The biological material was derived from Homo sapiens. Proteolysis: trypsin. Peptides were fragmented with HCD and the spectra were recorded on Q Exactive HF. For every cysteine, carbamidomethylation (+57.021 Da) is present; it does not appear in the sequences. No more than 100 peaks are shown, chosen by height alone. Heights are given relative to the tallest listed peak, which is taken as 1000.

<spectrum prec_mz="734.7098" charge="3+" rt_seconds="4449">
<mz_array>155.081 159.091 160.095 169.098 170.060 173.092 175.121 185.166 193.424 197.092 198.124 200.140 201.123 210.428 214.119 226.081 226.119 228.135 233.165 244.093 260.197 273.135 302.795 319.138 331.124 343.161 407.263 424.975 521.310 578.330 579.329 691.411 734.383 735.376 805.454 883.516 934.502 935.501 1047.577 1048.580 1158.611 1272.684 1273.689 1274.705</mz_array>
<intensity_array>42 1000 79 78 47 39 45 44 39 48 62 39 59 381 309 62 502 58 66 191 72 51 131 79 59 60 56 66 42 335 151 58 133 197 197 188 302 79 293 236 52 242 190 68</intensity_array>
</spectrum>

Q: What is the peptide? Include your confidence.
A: VNESSLNWPQLENIGNFIK
Certainty: secure, 99%
Close rivals: none in contention

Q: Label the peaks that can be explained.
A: 159.091 [imm(W)]; 226.119 [internal PQ]; 578.330 [y5]; 214.119 [b2]; 934.502 [y8]; 1047.577 [y9]; 1272.684 [y11]; 1048.580 [y9+i]; 805.454 [y7]; 244.093 [internal NE]; 1273.689 [y11+i]; 579.329 [y5+i]; 160.095 [imm(W)+i]; 319.138 [internal GNF]; 935.501 [y8+i]; 260.197 [y2]; 198.124 [internal PQ-CO]; 226.081 [internal NE-H2O]; 343.161 [b3]; 201.123 [internal SL]; 331.124 [internal NES]; 691.411 [y6]; 228.135 [internal LN]; 407.263 [y3]; 1158.611 [y10-NH3]; 197.092 [b2-NH3]; 521.310 [y4]; 200.140 [internal LN-CO]

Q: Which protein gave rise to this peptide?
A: Calponin-3 (CNN3, Q15417), residues 73 to 91.

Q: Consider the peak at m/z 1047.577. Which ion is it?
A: m/z 1047.577 = y9; the last 9 residues (LENIGNFIK), charge 1+.

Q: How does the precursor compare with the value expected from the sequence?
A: Calc. m/z 734.7112, error -1.9 ppm.